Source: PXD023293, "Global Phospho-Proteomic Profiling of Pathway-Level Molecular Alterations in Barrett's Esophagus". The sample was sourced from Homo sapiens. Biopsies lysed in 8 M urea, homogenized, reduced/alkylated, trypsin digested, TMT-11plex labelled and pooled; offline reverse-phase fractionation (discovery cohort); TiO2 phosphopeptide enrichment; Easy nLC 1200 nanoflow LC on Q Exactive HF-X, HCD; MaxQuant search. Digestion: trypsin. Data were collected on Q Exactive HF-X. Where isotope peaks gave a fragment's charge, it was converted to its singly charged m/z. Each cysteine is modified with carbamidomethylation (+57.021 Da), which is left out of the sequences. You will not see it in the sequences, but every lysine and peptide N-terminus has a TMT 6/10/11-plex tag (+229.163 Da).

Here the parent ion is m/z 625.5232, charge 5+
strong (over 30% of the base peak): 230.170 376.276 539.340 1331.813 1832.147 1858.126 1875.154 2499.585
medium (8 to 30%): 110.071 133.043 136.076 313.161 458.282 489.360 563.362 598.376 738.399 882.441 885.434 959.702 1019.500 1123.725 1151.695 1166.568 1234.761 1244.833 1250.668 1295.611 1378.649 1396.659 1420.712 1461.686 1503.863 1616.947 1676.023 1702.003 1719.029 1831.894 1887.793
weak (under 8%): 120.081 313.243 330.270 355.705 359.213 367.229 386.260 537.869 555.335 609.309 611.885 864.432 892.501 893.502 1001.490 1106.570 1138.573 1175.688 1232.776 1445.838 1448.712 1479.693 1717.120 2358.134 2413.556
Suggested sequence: TYDATTHFETTCDDIKNIYK (confidence 99%)
Molecular formula: C130[13C]12H218N29[15N]3O44S; Calculated monoisotopic mass: 3122.5839 Da; Share of listed intensity explained: 32%; Bond coverage: 11 of 19; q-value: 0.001; Protein match: Rab GDP dissociation inhibitor beta (GDI2, P50395); Species: Homo sapiens; Precursor neutral mass: 3122.580 Da; Order taken from the database: T1-D3, A4-T6, T11-D14, N17-I18
Peak labels:
376.276 y1
539.340 y2
1123.725 y5
609.309 b3
882.441 b6
1019.500 b7
1166.568 b8
1295.611 b9
1396.659 b10
1887.793 b14
2358.134 b16
864.432 b6-H2O
1001.490 b7-H2O
1378.649 b10-H2O
1479.693 b11-H2O
1138.573 a8
110.071 Imm-H
120.081 Imm-F
133.043 Imm-C(cam)
136.076 Imm-Y
230.170 intact tag